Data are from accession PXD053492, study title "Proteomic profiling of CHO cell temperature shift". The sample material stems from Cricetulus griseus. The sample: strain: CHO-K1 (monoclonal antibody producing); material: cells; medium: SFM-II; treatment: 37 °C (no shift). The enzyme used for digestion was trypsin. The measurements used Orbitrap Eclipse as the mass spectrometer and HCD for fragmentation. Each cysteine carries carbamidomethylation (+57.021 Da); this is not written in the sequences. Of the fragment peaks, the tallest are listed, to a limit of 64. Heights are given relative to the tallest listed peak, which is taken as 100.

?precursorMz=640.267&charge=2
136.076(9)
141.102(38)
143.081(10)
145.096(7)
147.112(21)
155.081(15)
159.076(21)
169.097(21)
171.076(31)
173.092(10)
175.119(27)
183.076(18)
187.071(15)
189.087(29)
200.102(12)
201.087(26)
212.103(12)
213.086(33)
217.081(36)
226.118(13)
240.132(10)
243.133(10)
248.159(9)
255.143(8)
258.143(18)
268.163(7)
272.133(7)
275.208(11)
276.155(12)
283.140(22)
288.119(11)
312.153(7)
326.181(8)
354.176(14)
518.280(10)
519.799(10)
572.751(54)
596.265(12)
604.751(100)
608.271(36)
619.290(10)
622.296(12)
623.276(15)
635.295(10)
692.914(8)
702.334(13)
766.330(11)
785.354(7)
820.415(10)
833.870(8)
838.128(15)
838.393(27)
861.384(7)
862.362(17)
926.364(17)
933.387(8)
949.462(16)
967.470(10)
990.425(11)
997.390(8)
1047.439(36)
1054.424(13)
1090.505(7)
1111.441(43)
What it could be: {"APGGACM[Oxidation]QNAMR": 0.50, "APGGACMQNAM[Oxidation]R": 0.45}
The site of the modification is ambiguous.
Measured neutral mass: 1278.519 Da
Annotated peaks, assuming the first: 141.102 [a2] | 169.097 [b2] | 175.119 [y1] | 212.103 [int(PGG)] | 226.118 [b3] | 255.143 [a4] | 283.140 [b4] | 326.181 [a5] | 354.176 [b5] | 572.751 [y11-CH4SO^2] | 604.751 [y11^2] | 608.271 [prec-CH4SO^2] | 619.290 [y5] | 702.334 [y6-CH4SO] | 766.330 [y6] | 862.362 [y7-CH4SO] | 926.364 [y7] | 990.425 [y9-CH4SO] | 997.390 [y8] | 1047.439 [y10-CH4SO] | 1054.424 [y9] | 1111.441 [y10]